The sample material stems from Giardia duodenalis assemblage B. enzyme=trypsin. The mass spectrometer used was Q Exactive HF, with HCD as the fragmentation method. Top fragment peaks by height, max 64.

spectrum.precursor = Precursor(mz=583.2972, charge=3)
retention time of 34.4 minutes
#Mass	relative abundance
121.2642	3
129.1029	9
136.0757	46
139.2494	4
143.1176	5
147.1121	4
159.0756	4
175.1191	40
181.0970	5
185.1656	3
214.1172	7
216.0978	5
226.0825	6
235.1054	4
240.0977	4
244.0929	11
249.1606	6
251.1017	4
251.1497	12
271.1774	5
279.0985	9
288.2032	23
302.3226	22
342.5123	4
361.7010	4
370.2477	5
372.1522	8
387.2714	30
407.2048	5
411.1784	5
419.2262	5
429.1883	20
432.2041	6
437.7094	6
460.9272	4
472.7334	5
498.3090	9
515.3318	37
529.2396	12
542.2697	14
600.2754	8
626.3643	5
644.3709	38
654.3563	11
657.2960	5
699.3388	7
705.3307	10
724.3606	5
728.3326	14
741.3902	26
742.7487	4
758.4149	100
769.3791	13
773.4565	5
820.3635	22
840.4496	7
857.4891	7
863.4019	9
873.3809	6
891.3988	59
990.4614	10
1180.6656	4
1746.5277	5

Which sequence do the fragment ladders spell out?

The neutral mass is 1746.870 Da for the 3+ precursor at m/z 583.2972.

y series, read from the C-terminus, beginning at water plus a proton (19.018):
y1 175.1191: +156.1013 = R
y2 288.2032: +113.0841 = L/I
y3 387.2714: +99.0682 = V
y4 515.3318: +128.0604 = Q
y5 644.3709: +129.0391 = E
y6 758.4149: +114.0440 = N
y7 857.4891: +99.0742 = V
From the last y ion up to MH+: 890.39 = an unresolved gap

Stepping through the b ions from the N-terminus, beginning from a proton (1.007):
b? 429.1883: +428.1810 = an unresolved gap
b? 542.2697: +113.0814 = L/I
b? 705.3307: +163.0610 = Y
b? 820.3635: +115.0328 = D
b? 891.3988: +71.0353 = A
b? 990.4614: +99.0626 = V

Reading, N- to C-terminus: <428.1810>LYDAVNEQVLR (unresolved stretches are given as masses). L = Leu or Ile.

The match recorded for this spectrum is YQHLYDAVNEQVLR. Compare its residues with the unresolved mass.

428.1810 = YQH (calculated 428.181)
Calculated mass 1746.869 Da; observed 1746.870 Da.

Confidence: confident, 99%
Peak assignments: 175.1191 (y1); 288.2032 (y2); 387.2714 (y3); 515.3318 (y4); 644.3709 (y5); 758.4149 (y6); 857.4891 (y7); 429.1883 (b3); 542.2697 (b4); 705.3307 (b5); 820.3635 (b6); 891.3988 (b7); 990.4614 (b8); 271.1774 (y2-NH3); 370.2477 (y3-NH3); 498.3090 (y4-NH3); 626.3643 (y5-H2O); 741.3902 (y6-NH3); 840.4496 (y7-NH3); 411.1784 (b3-H2O); 873.3809 (b7-H2O); 863.4019 (a7); 214.1172 (internal VN); 216.0978 (internal NE-CO); 226.0825 (internal NE-H2O); 244.0929 (internal NE); 251.1017 (internal YD-CO); 251.1497 (internal HL); 279.0985 (internal YD); 372.1522 (internal NEQ); 529.2396 (internal HLYD); 136.0757 (imm Y)